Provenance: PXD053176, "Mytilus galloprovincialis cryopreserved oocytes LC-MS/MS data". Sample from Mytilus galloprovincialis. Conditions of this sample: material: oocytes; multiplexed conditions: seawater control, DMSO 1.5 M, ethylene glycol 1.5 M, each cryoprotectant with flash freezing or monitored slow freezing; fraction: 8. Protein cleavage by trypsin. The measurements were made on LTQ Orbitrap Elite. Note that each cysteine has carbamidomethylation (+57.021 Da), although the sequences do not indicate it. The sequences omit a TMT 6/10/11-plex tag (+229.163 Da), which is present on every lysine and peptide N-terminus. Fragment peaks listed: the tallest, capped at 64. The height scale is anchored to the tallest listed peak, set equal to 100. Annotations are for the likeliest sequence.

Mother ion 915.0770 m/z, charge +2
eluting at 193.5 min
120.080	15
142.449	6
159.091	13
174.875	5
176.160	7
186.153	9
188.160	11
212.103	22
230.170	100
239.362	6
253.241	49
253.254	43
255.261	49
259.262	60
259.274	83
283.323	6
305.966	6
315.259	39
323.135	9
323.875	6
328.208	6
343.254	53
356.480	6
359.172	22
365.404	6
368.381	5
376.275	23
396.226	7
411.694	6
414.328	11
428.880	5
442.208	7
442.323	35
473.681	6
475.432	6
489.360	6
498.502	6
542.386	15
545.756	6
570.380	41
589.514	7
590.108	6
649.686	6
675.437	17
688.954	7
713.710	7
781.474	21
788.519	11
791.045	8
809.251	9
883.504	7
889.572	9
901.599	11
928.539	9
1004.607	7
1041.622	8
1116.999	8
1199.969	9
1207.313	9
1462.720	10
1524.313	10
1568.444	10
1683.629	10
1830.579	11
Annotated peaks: y1+ 376.275; y2+ 489.360; y3+ 675.437; y4+ 788.519; y5+ 901.599; b1+ 343.254; b2+ 442.323; b3+ 570.380; b5+ 781.474; b6+ 928.539; b7+ 1041.622; a1+ 315.259; a2+ 414.328; a3+ 542.386; PNF internal 359.172; imm F 120.080; imm W 159.091; intact tag 230.170
Shortlist: {"IVQPNFILWLK": 0.99}
Modifications: only the fixed ones
Error: +0.8 ppm
Intensity explained: 43%
Bonds covered: 9 of 10
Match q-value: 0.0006
Species: Mytilus galloprovincialis
Stretches of unproven order: P4-N5